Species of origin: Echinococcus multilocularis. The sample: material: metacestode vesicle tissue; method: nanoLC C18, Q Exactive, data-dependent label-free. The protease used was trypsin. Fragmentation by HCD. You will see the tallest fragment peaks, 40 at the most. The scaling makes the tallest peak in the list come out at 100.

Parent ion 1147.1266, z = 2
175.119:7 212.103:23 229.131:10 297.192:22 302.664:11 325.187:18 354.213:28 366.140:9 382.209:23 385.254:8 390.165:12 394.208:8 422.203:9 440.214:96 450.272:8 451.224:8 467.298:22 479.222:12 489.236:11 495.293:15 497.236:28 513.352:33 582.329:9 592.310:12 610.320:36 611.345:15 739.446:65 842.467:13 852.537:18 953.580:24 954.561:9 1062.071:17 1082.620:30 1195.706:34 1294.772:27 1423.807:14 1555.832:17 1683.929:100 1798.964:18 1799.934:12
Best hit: LGPGGLDPYEVIETLPEPLRK - near certain
Modifications: none; Elemental formula: C105H169N25O32; Backbone bonds with an ion: 13 of 20; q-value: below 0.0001; Source protein: Hsp90 chaperone protein kinase-targeting subunit (EmuJ_000920400, A0A068YH70); Residues: 292-312; Residues the ladder does not order: L1-G2, P3-G4, P8-Y9, P16-E17, P18-K21
Fragment matches: 513.352 -> y(4) | 739.446 -> y(6) | 852.537 -> y(7) | 953.580 -> y(8) | 1082.620 -> y(9) | 1195.706 -> y(10) | 1294.772 -> y(11) | 1423.807 -> y(12) | 1683.929 -> y(14) | 842.467 -> y(14)(2+) | 1798.964 -> y(15) | 1062.071 -> y(19)(2+) | 325.187 -> b(4) | 382.209 -> b(5) | 495.293 -> b(6) | 610.320 -> b(7) | 592.310 -> b(7)-18 | 297.192 -> a(4) | 354.213 -> a(5) | 467.298 -> a(6) | 582.329 -> a(7) | 212.103 -> int(GPG) | 390.165 -> int(PYE) | 440.214 -> int(PGGLD) | 489.236 -> int(LDPY)